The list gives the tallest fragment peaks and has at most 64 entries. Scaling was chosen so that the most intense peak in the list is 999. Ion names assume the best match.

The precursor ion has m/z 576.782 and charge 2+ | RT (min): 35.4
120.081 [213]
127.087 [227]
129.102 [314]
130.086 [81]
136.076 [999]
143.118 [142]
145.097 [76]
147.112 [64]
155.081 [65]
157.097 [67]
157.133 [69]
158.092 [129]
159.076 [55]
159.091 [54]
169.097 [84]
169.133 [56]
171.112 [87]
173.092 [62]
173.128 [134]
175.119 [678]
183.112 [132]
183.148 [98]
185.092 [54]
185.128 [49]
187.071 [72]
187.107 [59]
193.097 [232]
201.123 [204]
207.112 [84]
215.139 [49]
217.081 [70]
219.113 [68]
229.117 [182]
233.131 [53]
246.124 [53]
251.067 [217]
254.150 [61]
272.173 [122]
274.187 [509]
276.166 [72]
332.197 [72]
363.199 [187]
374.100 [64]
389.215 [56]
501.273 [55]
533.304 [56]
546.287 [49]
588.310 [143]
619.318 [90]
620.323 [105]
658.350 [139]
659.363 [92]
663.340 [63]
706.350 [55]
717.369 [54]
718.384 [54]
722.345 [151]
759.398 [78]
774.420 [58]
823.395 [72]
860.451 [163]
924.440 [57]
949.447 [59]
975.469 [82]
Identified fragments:
175.119: y1
274.187: y2
389.215: y3
722.345: y6
823.395: y7
924.440: y8
229.117: b2
158.092: y1-NH3
658.350: y6-CH4SO
759.398: y7-CH4SO
975.469: y9-CH4SO
201.123: a2
Potential peptides:
  LDTTSM(ox)VDVR (0.99)
Modified residues: oxidation on M6
Elemental formula: C46H81N13O19S
Intensity explained: 29%
Cleavages seen: 6 of 9
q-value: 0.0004
From protein: Pentafunctional AROM polypeptide (PTSG_11780, F2TYU1)
Measured neutral mass: 1151.549 Da
Stretches of unproven order: L1-D2, S5-V7

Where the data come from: The digest was prepared with trypsin.